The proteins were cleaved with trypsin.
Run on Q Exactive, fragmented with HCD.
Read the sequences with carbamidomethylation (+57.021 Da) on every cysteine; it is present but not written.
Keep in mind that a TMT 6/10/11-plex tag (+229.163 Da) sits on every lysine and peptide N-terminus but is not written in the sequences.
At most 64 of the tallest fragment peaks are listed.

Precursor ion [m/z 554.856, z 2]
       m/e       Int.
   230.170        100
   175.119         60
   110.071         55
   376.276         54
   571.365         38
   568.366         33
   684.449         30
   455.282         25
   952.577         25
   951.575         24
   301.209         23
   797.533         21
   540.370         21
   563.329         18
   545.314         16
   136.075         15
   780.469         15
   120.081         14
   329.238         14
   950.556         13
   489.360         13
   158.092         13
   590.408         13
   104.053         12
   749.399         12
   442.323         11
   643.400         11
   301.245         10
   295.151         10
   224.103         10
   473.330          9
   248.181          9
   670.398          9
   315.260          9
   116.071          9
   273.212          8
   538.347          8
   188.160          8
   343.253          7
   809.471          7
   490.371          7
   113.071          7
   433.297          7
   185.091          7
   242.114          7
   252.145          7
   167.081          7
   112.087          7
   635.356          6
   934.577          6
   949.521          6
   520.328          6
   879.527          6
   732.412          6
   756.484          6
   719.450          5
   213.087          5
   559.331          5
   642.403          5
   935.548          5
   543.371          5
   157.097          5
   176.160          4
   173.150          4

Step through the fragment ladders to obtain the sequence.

Precursor at m/z 554.856 and 2+, hence neutral mass 1107.697 Da.

y-ion ladder, read starting at the C-terminus, from H2O plus a proton (19.018):
y1 175.119: +156.101 = R
y 538.347: +363.228 = a gap, left open
y 780.469: +242.122 = a gap, perhaps E + L/I
End of the y ladder to MH+: 328.24 = V with the terminal +229.16

Starting from a proton (1.007), the b series reads from the N-terminus:
b1 329.238: +328.231 = V with the terminal +229.16
b2 442.323: +113.085 = L/I
b3 571.365: +129.042 = E
b4 684.449: +113.084 = L/I
b5 797.533: +113.084 = L/I
From the final b ion to the whole peptide (MH+ minus water): 293.16 = a gap, perhaps H + R

Joining the ladders at b 797.533 and y 175.119: 137.06 = H

The matched peptide reads VLEILHR and has a calculated mass of 1107.697 Da. Note that the steps do not separate L from I.

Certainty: 95%
Matched peaks: 175.119 = y1 | 538.347 = y4 | 780.469 = y6 | 329.238 = b1 | 442.323 = b2 | 571.365 = b3 | 684.449 = b4 | 797.533 = b5 | 158.092 = y1-NH3 | 295.151 = y2-NH3 | 301.245 = a1 | 543.371 = a3 | 110.071 = Imm-H | 112.087 = Imm-R-NH3 | 230.170 = tag ion